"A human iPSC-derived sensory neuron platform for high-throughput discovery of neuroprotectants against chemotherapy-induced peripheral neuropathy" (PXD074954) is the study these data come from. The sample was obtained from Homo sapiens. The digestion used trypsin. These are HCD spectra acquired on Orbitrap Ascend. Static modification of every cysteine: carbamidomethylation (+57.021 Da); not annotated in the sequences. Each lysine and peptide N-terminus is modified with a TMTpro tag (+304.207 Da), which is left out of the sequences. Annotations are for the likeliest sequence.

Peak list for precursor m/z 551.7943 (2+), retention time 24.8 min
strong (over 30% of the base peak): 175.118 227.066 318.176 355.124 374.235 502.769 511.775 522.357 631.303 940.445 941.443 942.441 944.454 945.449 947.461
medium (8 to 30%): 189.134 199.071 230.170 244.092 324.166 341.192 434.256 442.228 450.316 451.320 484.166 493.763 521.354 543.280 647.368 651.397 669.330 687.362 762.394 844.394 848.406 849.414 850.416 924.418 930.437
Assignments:
ion	m/z
y(1)	175.118
y(3)-NH3	324.166
y(3)	341.192
b(1)	434.256
precursor-NH3^2+	543.280
b(3)	647.368
y(6)	669.330
b(4)	762.394
Peptide: EVNDS[Dehydrated]PR
ID confidence: 35%
Observed mass: 1101.574 Da